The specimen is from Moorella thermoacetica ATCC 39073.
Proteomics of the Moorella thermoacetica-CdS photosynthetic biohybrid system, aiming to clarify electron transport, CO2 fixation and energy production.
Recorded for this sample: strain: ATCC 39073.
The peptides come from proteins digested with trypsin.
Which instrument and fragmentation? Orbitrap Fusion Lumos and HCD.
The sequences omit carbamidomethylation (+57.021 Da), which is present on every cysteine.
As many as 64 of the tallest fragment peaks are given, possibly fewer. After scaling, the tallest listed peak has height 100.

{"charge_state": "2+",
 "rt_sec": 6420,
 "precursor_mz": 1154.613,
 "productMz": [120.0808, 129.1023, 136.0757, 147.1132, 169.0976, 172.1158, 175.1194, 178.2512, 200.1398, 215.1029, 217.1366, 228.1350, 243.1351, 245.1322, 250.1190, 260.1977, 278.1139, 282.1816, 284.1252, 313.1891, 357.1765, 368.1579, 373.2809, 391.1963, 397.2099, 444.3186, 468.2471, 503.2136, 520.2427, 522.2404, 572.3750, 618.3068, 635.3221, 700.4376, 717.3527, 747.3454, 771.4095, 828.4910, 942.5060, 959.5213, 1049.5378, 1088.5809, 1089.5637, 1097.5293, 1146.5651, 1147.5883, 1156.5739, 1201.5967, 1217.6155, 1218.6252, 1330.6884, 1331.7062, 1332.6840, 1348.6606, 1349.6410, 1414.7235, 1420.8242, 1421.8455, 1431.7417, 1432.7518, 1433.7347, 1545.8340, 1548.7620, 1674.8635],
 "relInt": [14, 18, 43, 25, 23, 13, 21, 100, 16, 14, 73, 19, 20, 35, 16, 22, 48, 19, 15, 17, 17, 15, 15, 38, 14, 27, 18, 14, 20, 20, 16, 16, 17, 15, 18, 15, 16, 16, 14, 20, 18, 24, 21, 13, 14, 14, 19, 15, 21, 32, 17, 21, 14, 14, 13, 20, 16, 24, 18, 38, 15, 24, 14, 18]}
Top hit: MIYNLELTLEEMQQQALLK
Chance of being right: 0.85
Also possible: none found
Chemical formula: C102H170N24O32S2
Monoisotopic mass: 2307.1854 Da
Cleavages seen: 15 of 18
Neutral mass: 2307.211 Da
Order not fixed by the main ion series: M1-I2, Y3-N4, E6-L7
Annotated peaks: 129.1023 (y1-H2O) | 136.0757 (immonium Y) | 147.1132 (y1) | 217.1366 (a2) | 245.1322 (b2) | 260.1977 (y2) | 313.1891 (QAL internal) | 357.1765 (NLE internal) | 373.2809 (y3) | 391.1963 (IYN internal) | 444.3186 (y4) | 503.2136 (LEEM internal) | 520.2427 (YNLE internal) | 522.2404 (b4) | 572.3750 (y5) | 618.3068 (b5-NH3) | 635.3221 (b5) | 700.4376 (y6) | 747.3454 (b6-NH3) | 828.4910 (y7) | 942.5060 (y8-NH3) | 959.5213 (y8) | 1088.5809 (y9) | 1217.6155 (y10) | 1330.6884 (y11) | 1349.6410 (b11) | 1414.7235 (y12-NH3) | 1431.7417 (y12)